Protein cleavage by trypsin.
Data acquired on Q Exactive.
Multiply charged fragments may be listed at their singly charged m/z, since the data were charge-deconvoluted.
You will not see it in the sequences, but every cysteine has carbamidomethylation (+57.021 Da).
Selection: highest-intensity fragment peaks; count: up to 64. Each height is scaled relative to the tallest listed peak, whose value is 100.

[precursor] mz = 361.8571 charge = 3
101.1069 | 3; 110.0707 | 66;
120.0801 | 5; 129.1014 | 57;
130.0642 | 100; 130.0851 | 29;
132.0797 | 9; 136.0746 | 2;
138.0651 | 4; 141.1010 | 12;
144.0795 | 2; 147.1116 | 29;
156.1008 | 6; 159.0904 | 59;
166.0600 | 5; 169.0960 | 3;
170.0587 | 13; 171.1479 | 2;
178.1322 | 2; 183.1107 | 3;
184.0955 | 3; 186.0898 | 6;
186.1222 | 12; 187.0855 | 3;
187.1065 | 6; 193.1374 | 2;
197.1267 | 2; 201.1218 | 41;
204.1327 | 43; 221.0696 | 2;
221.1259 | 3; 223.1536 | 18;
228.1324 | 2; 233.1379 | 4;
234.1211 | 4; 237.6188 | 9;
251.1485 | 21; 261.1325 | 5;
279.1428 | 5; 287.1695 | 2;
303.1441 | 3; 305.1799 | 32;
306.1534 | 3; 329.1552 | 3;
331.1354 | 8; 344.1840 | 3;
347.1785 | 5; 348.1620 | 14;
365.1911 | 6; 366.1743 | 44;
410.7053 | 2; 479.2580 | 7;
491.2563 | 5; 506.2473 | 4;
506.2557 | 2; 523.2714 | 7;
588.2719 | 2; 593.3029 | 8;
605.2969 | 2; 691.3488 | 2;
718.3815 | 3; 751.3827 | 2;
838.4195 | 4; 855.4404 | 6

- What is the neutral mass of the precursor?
  Multiplying (m/z − 1.00728) by 3 gives a neutral mass of 1082.549 Da.

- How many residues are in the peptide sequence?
  Residue count: 9.

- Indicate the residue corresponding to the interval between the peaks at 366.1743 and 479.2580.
  Measured gap 113.0837 versus residue mass 113.0841: a match to leucine or isoleucine (L/I).

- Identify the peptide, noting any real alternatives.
  - N[+0.9840]IHINWTGK (95%)

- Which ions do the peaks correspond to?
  {"101.1069": "imm K", "110.0707": "imm H", "129.1014": "y1-H2O", "130.0851": "y1-NH3", "147.1116": "y1", "159.0904": "imm W", "186.1222": "y2-H2O", "187.1065": "y2-NH3", "201.1218": "a2", "204.1327": "y2", "223.1536": "internal-IH-CO", "228.1324": "internal-IN", "237.6188": "y4-NH3++", "251.1485": "internal-IH", "287.1695": "y3-H2O", "305.1799": "y3", "348.1620": "b3-H2O", "365.1911": "internal-HIN", "366.1743": "b3", "479.2580": "b4", "491.2563": "y4", "588.2719": "y5-NH3", "593.3029": "b5", "605.2969": "y5", "718.3815": "y6", "838.4195": "y7-NH3", "855.4404": "y7"}

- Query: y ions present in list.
  y1, y2, y3, y4, y5, y6 and y7.

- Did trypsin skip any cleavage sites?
  No site was missed.

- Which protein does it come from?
  6-phosphogluconate dehydrogenase, decarboxylating (DASC09_037920, A0AAV5QPG0, Saccharomycopsis crataegensis), residues 473 to 481.

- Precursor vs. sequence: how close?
  Taking 361.8576 as the calculated m/z, the error equals -1.3 ppm.